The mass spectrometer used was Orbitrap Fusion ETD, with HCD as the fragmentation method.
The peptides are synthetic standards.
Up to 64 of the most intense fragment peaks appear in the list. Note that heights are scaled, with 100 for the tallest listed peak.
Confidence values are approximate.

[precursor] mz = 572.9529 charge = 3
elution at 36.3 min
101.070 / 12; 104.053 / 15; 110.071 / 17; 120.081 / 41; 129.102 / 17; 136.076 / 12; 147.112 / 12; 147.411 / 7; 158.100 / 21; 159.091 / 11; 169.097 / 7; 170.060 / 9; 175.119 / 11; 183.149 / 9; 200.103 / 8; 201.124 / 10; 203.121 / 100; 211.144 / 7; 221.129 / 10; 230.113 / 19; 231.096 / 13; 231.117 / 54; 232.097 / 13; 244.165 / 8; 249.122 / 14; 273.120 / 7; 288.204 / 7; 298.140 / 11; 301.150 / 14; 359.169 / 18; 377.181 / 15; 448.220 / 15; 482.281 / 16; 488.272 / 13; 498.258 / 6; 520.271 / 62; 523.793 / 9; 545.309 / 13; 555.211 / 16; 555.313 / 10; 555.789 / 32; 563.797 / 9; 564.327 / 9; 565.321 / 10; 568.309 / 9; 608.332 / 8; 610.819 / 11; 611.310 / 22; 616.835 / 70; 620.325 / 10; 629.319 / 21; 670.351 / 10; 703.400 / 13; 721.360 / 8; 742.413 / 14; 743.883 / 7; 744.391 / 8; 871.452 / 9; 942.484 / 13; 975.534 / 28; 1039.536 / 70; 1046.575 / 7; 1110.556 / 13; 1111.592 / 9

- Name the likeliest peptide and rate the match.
  * MVFTQAPAEIM[Oxidation]GHLR: 90%

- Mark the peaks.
  m/z 175.12: y1
m/z 288.20: y2
m/z 482.28: y4
m/z 629.32: y5
m/z 742.41: y6
m/z 871.45: y7
m/z 942.48: y8
m/z 1039.54: y9
m/z 520.27: y9^2
m/z 1110.56: y10
m/z 555.79: y10^2
m/z 670.35: y12^2
m/z 743.88: y13^2
m/z 231.12: b2
m/z 565.32: y5-CH4SO
m/z 975.53: y9-CH4SO
m/z 488.27: y9-CH4SO^2
m/z 1046.58: y10-CH4SO
m/z 523.79: y10-CH4SO^2
m/z 610.82: y11-H2O^2
m/z 611.31: y11-NH3^2
m/z 203.12: a2
m/z 169.10: internal-AP
m/z 200.10: internal-QA
m/z 221.13: internal-FT-CO
m/z 230.11: internal-TQ
m/z 249.12: internal-FT
m/z 298.14: internal-PAE
m/z 301.15: internal-TQA
m/z 359.17: internal-FTQ-H2O
m/z 377.18: internal-FTQ
m/z 448.22: internal-FTQA
m/z 101.07: imm. Q
m/z 104.05: imm. M
m/z 110.07: imm. H
m/z 120.08: imm. F
m/z 744.39: y13^2 M+1

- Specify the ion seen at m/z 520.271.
  m/z: 520.271 | Ion: y9^2 | Description: the last 9 residues (PAEIMGHLR), charge 2+

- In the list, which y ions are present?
  y1, y2, y4, y5, y6, y7, y8, y9, y10, y12 and y13.